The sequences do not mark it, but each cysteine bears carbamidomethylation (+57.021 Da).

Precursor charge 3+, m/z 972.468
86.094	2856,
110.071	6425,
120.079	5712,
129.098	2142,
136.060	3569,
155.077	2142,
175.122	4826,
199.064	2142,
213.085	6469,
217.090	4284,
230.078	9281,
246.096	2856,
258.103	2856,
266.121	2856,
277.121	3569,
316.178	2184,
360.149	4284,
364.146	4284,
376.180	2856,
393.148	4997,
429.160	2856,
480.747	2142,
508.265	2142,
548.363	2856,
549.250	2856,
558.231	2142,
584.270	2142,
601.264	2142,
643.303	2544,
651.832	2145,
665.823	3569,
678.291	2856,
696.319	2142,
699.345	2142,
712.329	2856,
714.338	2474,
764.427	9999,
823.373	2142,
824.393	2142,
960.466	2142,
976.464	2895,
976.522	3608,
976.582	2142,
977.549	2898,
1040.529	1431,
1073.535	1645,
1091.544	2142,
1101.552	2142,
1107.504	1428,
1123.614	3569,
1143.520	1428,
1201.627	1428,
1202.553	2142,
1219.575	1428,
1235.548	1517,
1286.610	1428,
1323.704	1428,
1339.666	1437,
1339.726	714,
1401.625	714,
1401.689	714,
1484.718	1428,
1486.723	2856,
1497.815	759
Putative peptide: DNLSHQQHLQEVFSEFPDSEFLLR [0.99]
Modifications: none
Chemical formula: C130H191N35O42
Matched intensity: 42%
Order not shown by the fragments: D1-N2, L3-Q7, S14-E15, P17-D18, S19-E20, F21-L23
Labelled peaks: imm L/I (86.094); imm H (110.071); imm F (120.079); y1 (175.122); b2 (230.078); internal PDSE (429.160); internal HLQE (508.265); y4 (548.363); b5-H2O (549.250); b11²⁺ (665.823); b6-NH3 (678.291); y6 (764.427); b7 (823.373); b8 (960.466); y8 (976.522); b9 (1073.535); y9 (1123.614); b10 (1201.627); y11 (1339.666); y12 (1486.723)

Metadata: Phosphoproteomic-style LC-MS/MS runs of what is probably Klebsiella pneumoniae, with peptides enriched by hydroxy acid-modified metal oxide chromatography (HAMMOC). Runs include enriched samples, a precipitate fraction and a magA-labelled sample set, each in duplicate. The protein sample was treated with trypsin for digestion.